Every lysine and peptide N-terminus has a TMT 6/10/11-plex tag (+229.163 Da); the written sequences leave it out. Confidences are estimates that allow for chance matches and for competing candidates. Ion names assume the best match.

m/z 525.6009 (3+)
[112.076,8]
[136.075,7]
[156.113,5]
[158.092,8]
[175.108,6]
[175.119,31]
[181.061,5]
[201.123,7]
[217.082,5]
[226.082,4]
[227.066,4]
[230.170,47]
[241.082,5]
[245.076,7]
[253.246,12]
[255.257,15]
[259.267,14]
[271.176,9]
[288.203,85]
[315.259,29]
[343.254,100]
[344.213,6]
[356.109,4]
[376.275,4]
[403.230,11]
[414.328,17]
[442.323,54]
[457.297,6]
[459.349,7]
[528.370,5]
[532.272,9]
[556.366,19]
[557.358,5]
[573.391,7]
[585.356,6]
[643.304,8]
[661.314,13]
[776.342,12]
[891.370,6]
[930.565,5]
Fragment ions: 158.092 y1-NH3, 175.119 y1, 217.082 int. DE-CO, 227.066 int. DE-H2O, 230.170 intact tag, 245.076 int. DE, 271.176 y2-NH3, 288.203 y2, 315.259 a1, 343.254 b1, 403.230 y3, 414.328 a2, 442.323 b2, 528.370 a3, 532.272 y4, 556.366 b3, 643.304 y5-H2O, 661.314 y5, 776.342 y6, 891.370 y7
Best match: LVNQDDEEDLR (confident, 99%)
Calculated mass: 1573.7787 Da
Precursor error: +1.4 ppm
Intensity explained: 78%
Bonds covered: 10 of 10
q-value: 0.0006
Cleavage: one end was not made by the enzyme
Order not shown by the fragments: none

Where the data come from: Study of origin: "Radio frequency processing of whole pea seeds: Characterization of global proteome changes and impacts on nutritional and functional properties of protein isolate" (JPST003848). Source species: Lathyrus oleraceus subsp. oleraceus. The sample: material: seed protein isolate. Proteolysis: trypsin. Run on Q Exactive.